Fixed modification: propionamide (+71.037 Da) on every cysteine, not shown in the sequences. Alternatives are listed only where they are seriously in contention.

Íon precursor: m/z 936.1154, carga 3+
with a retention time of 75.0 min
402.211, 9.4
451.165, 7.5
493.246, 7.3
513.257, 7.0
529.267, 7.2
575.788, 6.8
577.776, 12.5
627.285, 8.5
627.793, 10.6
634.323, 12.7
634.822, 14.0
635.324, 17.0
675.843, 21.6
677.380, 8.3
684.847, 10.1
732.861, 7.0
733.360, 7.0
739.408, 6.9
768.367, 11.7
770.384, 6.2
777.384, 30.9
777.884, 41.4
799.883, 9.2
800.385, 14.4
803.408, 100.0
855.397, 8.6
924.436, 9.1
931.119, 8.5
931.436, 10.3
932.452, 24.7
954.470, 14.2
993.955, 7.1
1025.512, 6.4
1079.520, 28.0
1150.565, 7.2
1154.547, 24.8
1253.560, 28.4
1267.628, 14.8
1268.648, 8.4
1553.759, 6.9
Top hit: no reliable match
Precursor neutral mass: 2805.324 Da

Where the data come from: Sample origin: Homo sapiens. Recorded for this sample: material: cerebral cortex; clinical group: chronic traumatic encephalopathy; extract: sarkosyl-insoluble fraction. Peptides were generated by digestion with trypsin. Data acquired on timsTOF Pro.